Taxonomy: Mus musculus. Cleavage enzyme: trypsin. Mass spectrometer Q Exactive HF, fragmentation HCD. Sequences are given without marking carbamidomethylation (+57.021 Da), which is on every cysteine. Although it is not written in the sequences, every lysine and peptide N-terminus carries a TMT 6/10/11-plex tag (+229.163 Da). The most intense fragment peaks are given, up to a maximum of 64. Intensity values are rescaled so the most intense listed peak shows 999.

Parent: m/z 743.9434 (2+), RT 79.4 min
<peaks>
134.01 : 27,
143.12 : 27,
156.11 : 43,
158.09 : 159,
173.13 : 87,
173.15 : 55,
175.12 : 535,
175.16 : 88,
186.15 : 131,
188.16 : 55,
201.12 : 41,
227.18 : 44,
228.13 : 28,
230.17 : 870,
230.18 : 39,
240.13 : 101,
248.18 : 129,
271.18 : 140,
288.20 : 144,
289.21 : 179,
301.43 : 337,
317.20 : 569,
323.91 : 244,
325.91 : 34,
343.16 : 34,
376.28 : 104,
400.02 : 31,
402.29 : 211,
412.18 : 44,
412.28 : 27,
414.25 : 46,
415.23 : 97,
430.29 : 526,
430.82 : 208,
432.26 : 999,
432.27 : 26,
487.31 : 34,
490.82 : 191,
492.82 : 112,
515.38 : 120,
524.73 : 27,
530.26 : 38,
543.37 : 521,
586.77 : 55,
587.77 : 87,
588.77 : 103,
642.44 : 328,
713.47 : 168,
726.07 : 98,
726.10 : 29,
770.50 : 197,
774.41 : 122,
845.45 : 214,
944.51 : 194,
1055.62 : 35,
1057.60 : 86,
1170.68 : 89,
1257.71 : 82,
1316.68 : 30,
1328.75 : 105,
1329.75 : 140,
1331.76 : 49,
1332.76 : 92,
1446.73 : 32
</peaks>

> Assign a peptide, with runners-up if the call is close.
SLIVAGLGDGSIR (almost certain)

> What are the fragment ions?
158.09 (y1-17), 173.13 (int(SI-28)), 175.12 (y1), 201.12 (int(SI)), 227.18 (int(LI)), 228.13 (int(VAG)), 230.17 (intact tag), 271.18 (y2-17), 288.20 (y2), 289.21 (a1), 317.20 (b1), 343.16 (int(GLGD)), 402.29 (a2), 412.28 (b2-18), 414.25 (y4-18), 415.23 (y4-17), 430.29 (b2), 432.26 (y4), 515.38 (a3), 530.26 (y5-17), 543.37 (b3), 642.44 (b4), 713.47 (b5), 770.50 (b6), 774.41 (y8), 845.45 (y9), 944.51 (y10), 1055.62 (b9), 1057.60 (y11), 1170.68 (y12)

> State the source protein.
Regulatory-associated protein of mTOR (Rptor, Q8K4Q0), residues 1179 to 1191.

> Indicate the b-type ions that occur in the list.
b1, b2, b3, b4, b5, b6 and b9.

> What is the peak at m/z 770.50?
Peak m/z 770.50 -> b6: the first 6 residues (SLIVAG), charge 1+.

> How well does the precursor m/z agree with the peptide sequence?
Using the theoretical m/z of 743.9432, one obtains an error of +0.3 ppm.